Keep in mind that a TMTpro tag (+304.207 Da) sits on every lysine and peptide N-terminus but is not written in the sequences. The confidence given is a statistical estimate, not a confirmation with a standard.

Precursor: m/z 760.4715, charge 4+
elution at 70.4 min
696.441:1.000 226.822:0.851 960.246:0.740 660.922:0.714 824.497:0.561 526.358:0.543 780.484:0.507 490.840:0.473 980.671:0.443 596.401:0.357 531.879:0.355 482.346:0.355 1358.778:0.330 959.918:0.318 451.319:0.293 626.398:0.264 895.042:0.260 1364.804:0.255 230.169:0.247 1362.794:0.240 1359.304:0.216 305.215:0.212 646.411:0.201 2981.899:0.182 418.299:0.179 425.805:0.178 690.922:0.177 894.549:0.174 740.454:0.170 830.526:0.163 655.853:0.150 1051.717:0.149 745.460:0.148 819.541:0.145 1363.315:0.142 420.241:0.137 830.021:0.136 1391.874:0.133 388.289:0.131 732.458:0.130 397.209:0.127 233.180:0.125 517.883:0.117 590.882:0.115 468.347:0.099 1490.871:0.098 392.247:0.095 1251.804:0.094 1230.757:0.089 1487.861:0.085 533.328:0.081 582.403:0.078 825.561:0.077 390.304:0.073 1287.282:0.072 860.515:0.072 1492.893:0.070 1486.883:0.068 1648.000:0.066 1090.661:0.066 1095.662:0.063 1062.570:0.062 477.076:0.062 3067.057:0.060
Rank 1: LKLVEEAPAVEAEAPKK
Probability correct: 0.99
PTMs: only the fixed ones
Elemental formula: C114[13C]28H240N24[15N]8O38
Explained intensity: 56%
Bonds covered: 14 of 16
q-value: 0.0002
Species: Bdellovibrio bacteriovorus
Observed mass: 3037.857 Da
Stretches of unproven order: P8-A9, P15-K16
Identified fragments: 305.215 tag ion, 390.304 a1, 397.209 internal PAVE, 418.299 b1, 425.805 b2^2, 451.319 y1, 482.346 b3^2, 490.840 y3^2, 526.358 y4^2, 531.879 b4^2, 590.882 y5^2, 596.401 b5^2, 626.398 y6^2, 660.922 b6^2, 690.922 y7^2, 696.441 b7^2, 740.454 y8^2, 780.484 b9^2, 824.497 y10^2, 830.021 b10^2, 830.526 b10^2 M+1, 894.549 b11^2, 980.671 y3, 1051.717 y4, 1251.804 y6, 1391.874 b7, 1648.000 y10

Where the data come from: Source organism: Bdellovibrio bacteriovorus HD100. Conditions of this sample: strain: HD100 and K-12 MG1655; material: cell pellet; genotype: wild type; medium: Ca/HEPES buffer. Digestion was done with trypsin. The experiment used Orbitrap Fusion Lumos as its mass spectrometer.